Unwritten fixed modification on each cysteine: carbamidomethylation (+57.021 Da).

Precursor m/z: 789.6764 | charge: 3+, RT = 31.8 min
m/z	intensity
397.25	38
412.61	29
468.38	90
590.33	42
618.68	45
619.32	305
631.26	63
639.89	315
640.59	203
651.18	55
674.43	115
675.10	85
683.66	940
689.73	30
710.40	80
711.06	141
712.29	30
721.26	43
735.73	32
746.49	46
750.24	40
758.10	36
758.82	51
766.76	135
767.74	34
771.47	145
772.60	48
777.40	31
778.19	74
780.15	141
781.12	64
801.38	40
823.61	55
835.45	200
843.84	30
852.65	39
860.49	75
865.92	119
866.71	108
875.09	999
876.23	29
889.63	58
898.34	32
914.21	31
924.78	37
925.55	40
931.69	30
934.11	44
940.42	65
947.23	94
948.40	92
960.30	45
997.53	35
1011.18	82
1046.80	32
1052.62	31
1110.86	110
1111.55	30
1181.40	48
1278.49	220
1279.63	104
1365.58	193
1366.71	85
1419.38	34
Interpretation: VDICMPCATQNEINMDEAQK (0.90)
PTMs: only the fixed ones
Molecular formula: C94H155N27O36S4
Theoretical neutral mass: 2366.0011 Da
Error: +2.7 ppm
Matched intensity: 36%
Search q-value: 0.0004
Protein: Glutamate dehydrogenase (gdh, A0A136WBS5)
Fragment ions: y5+ at 590.33, y6+ at 721.26, y7+ at 835.45, y12++ at 711.06, y13++ at 746.49, y15++ at 875.09, y16++ at 940.42, b5+ at 619.32, b12++ at 710.40, b13++ at 766.76, b15++ at 889.63, b19++ at 1110.86, y15-H2O++ at 865.92, b16++ or b8+ at 947.23

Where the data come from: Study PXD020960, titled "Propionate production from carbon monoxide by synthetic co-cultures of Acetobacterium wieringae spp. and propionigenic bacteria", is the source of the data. The study's record names Acetobacterium wieringae and Anaerotignum neopropionicum DSM 3847. Enzyme used for proteolysis: trypsin. Setup: LTQ Orbitrap, CID. Fragment tolerance: 0.5 m/z.